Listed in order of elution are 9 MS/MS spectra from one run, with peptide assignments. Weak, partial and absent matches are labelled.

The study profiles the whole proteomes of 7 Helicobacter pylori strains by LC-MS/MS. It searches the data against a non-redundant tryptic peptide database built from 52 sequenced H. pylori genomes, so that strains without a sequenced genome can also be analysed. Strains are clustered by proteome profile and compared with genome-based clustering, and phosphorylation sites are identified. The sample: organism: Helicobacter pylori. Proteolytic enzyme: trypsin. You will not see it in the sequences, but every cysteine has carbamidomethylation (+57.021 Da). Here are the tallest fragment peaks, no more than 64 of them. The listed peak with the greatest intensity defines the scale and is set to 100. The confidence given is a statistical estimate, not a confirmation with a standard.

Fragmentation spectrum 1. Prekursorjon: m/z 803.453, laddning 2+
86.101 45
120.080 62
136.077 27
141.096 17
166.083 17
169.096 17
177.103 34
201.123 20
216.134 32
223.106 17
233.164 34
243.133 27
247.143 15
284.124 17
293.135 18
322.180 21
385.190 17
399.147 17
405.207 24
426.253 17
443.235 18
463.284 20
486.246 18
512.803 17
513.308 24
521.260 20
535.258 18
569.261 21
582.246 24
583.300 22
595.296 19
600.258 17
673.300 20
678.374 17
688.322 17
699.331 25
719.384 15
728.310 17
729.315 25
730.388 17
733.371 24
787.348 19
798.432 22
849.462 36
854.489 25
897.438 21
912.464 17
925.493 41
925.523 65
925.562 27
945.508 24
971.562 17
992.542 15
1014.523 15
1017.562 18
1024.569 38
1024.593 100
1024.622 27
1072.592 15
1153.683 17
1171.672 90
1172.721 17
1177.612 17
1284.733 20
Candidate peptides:
#1 LLSKPESVAVFIVGF 90%
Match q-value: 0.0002
Labelled peaks: {"120.080": "F immonium", "166.083": "y1", "223.106": "y2", "322.180": "y3", "512.803": "b10++", "583.300": "int(PESVAV)", "854.489": "b8", "925.523": "b9", "1024.593": "b10", "1171.672": "b11", "1284.733": "b12"}

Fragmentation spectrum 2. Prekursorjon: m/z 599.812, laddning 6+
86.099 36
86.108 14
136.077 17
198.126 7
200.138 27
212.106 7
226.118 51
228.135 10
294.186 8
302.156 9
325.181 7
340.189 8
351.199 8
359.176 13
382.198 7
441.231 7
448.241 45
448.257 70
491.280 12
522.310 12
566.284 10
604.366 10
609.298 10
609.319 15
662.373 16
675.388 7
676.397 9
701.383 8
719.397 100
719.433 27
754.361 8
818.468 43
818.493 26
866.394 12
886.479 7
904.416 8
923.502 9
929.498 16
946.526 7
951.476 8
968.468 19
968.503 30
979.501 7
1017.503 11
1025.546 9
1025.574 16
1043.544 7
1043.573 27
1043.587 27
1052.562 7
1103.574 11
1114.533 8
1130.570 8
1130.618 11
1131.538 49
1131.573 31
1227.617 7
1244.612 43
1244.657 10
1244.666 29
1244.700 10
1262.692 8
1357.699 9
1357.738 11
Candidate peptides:
#1 VCHQVELISNNPNASQQSIVIPLETFALSASVK 60%
Labelled peaks: {"491.280": "y5", "604.366": "y6", "923.502": "y9", "979.501": "b8", "1052.562": "y10", "1244.700": "y12-H2O", "1262.692": "y12"}

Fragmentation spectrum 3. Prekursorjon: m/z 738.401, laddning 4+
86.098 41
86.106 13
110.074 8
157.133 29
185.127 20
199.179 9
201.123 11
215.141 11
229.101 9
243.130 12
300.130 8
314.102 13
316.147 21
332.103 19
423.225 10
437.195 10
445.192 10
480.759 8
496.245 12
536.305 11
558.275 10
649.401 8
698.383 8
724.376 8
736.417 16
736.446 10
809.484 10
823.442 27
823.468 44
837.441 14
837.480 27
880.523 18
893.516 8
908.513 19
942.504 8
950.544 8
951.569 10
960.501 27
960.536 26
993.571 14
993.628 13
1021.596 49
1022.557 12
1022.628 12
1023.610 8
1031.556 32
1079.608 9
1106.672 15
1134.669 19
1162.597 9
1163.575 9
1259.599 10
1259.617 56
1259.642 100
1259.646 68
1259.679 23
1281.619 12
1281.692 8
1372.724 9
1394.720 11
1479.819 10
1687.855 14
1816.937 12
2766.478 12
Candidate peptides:
#1 ALEEVRPILIESDLLPMAHSSILFTR 98%
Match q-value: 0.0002
Source protein: Polyribonucleotide nucleotidyltransferase (pnp, O25812)
Labelled peaks: {"86.098": "L/I immonium", "110.074": "H immonium", "157.133": "a2", "185.127": "b2", "201.123": "int(SI)", "229.101": "int(PM)", "243.130": "int(LE)", "316.147": "int(SDL)", "423.225": "y3", "437.195": "int(PMAH)", "445.192": "int(IESD)", "480.759": "y8++", "536.305": "y4", "649.401": "y5", "698.383": "b6", "724.376": "b13-H2O++", "736.446": "y6", "823.468": "y7", "837.480": "b15-H2O++", "880.523": "a8", "908.513": "b8", "942.504": "y8-H2O", "960.536": "y8", "1021.596": "b9", "1031.556": "y9", "1134.669": "b10", "1162.597": "y10", "1259.646": "y11", "1372.724": "y12", "1687.855": "y15", "1816.937": "y16", "2766.478": "y24"}

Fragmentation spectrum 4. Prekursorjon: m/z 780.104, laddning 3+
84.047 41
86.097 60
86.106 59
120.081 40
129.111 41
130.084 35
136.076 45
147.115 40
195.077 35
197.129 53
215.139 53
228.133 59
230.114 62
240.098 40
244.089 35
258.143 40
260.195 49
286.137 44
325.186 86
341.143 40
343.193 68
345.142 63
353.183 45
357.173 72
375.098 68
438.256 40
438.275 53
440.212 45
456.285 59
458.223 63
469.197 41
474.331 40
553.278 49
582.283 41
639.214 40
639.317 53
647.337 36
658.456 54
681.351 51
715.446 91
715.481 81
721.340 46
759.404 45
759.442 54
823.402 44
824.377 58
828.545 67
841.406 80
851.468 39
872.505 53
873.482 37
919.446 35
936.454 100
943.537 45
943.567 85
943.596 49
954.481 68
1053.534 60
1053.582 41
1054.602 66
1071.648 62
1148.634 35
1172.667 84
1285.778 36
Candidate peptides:
#1 TTLGPNEQLVLTQDLGALTIIK 98%
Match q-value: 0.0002
Labelled peaks: {"86.097": "L/I immonium", "130.084": "y1-NH3", "147.115": "y1", "260.195": "y2", "345.142": "int(TQD)", "474.331": "y4", "658.456": "y6", "715.481": "y7", "823.402": "b8-H2O", "824.377": "b8-NH3", "828.545": "y8", "841.406": "b8", "943.596": "y9", "954.481": "b9", "1054.602": "y10-NH3", "1071.648": "y10", "1148.634": "b11-H2O", "1172.667": "y11", "1285.778": "y12"}

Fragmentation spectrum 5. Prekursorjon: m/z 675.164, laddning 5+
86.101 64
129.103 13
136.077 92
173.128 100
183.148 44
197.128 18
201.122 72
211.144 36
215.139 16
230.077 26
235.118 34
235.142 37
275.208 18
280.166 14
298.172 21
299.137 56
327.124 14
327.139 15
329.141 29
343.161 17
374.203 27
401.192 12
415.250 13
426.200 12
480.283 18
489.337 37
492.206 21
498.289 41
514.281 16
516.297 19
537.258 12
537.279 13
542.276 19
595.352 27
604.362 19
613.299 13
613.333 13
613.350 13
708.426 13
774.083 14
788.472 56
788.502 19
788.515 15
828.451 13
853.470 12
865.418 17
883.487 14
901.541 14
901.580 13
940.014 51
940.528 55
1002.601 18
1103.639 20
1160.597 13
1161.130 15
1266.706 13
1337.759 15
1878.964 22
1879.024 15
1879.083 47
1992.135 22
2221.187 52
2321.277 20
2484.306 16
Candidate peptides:
#1 SLITTPIYYVNDIPHIGHAYTTLIADTLKK 99%
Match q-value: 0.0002
Source protein: Methionine--tRNA ligase (metG, P56127)
Labelled peaks: {"136.077": "Y immonium", "173.128": "a2", "183.148": "int(PI-CO)", "197.128": "int(IT-H2O)", "201.122": "b2", "211.144": "int(PI)", "215.139": "int(IT)", "230.077": "int(ND)", "235.118": "int(PH)", "275.208": "y2", "329.141": "int(VND)", "343.161": "int(NDI)", "374.203": "int(PIY)", "415.250": "b4", "426.200": "int(YYV)", "489.337": "y4", "492.206": "int(YVND)", "498.289": "b5-H2O", "516.297": "b5", "542.276": "int(PHIGH)", "595.352": "b6-H2O", "604.362": "y5", "613.350": "b6", "708.426": "b7-H2O", "774.083": "y21+++", "788.502": "y7", "828.451": "y22+++", "901.580": "y8", "940.014": "y17++", "1002.601": "y9", "1103.639": "y10", "1266.706": "y11", "1337.759": "y12", "1879.024": "y17", "1992.135": "y18", "2221.187": "y20"}

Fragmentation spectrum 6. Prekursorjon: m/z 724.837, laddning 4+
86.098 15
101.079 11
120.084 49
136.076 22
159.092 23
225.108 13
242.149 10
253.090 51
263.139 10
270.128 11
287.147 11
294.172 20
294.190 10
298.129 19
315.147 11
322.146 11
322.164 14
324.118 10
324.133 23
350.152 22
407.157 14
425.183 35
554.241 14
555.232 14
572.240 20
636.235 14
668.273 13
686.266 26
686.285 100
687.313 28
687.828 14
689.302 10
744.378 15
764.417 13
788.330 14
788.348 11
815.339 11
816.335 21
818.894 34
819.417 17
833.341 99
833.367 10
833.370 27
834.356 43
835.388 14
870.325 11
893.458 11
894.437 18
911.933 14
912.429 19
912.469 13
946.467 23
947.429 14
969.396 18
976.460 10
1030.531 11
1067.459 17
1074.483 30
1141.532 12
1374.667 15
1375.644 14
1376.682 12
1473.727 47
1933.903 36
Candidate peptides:
#1 DHATFNFLQWYVSEQHEEEVLFK 99%
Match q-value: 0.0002
Source protein: Bacterial non-heme ferritin (ftnA, P52093)
Labelled peaks: {"86.098": "L/I immonium", "136.076": "Y immonium", "159.092": "W immonium", "242.149": "int(LQ)", "253.090": "b2", "263.139": "int(YV)", "287.147": "int(QW-CO)", "315.147": "int(QW)", "324.133": "b3", "425.183": "b4", "554.241": "b5-H2O", "572.240": "b5", "668.273": "b6-H2O", "686.285": "b6", "687.828": "y11++", "764.417": "y6", "815.339": "b7-H2O", "816.335": "b7-NH3", "818.894": "y13++", "833.367": "b7", "893.458": "y7", "911.933": "y14++", "912.429": "y14++ isotope", "1030.531": "y8", "1074.483": "b9", "1141.532": "y9-NH3", "1374.667": "y11", "1375.644": "b22++", "1473.727": "y12", "1933.903": "y15-NH3"}

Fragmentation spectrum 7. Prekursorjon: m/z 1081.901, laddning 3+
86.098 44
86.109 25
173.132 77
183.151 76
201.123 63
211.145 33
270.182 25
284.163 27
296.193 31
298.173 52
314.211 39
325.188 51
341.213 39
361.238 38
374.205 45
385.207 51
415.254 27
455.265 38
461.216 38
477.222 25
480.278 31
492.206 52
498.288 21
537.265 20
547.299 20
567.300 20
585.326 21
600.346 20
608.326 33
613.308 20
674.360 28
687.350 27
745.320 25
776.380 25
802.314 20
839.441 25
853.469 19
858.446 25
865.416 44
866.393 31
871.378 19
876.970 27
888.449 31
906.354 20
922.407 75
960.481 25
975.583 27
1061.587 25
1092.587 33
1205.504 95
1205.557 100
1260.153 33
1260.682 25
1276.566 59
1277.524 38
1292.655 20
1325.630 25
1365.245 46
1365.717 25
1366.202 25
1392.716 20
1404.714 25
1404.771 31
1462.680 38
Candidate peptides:
#1 SLITTPIYYVNDIPHIGHAYTTLIADTLK 90%
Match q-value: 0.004
Source protein: Methionine--tRNA ligase (metG, P56127)
Labelled peaks: {"86.098": "L/I immonium", "173.132": "a2", "201.123": "b2", "296.193": "b3-H2O", "314.211": "b3", "361.238": "y3", "415.254": "b4", "498.288": "b5-H2O", "547.299": "y5", "975.583": "y9", "1292.655": "b23++"}

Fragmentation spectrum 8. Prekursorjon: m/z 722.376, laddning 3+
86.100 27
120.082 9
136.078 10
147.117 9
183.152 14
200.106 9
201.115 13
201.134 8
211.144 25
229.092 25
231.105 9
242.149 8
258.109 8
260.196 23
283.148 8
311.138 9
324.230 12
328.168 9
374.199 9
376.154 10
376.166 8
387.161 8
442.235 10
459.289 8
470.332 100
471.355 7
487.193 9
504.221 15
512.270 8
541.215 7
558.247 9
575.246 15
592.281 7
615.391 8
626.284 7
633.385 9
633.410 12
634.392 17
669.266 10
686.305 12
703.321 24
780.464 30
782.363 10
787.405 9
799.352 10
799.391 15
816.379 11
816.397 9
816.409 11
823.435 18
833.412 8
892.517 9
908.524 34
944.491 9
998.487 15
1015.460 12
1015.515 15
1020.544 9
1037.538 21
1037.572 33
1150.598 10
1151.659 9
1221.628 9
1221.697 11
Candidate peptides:
#1 NNFQAQIQALEQFYPIIK 99%
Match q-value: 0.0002
Labelled peaks: {"120.082": "F immonium", "136.078": "Y immonium", "211.144": "int(PI)", "229.092": "b2", "242.149": "int(QI)", "258.109": "int(EQ)", "260.196": "y2", "311.138": "int(FY)", "324.230": "int(PII)", "376.166": "b3", "470.332": "y4", "487.193": "b4-NH3", "504.221": "b4", "575.246": "b5", "633.385": "y5", "703.321": "b6", "780.464": "y6", "816.397": "b7", "908.524": "y7", "998.487": "b9-NH3", "1015.515": "b9", "1020.544": "y8-NH3", "1037.572": "y8", "1221.697": "y10"}

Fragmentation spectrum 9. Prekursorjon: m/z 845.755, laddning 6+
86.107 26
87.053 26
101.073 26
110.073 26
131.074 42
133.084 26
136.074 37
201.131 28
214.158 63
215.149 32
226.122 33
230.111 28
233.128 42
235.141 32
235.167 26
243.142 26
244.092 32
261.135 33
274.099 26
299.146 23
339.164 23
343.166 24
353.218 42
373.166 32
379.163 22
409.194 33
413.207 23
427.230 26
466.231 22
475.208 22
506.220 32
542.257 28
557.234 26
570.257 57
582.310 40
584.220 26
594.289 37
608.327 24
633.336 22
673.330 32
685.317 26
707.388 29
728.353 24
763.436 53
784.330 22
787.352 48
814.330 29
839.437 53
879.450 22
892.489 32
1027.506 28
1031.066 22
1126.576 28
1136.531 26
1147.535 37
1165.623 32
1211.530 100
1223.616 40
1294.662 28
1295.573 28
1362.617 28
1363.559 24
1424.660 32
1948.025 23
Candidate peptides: no peptide assigned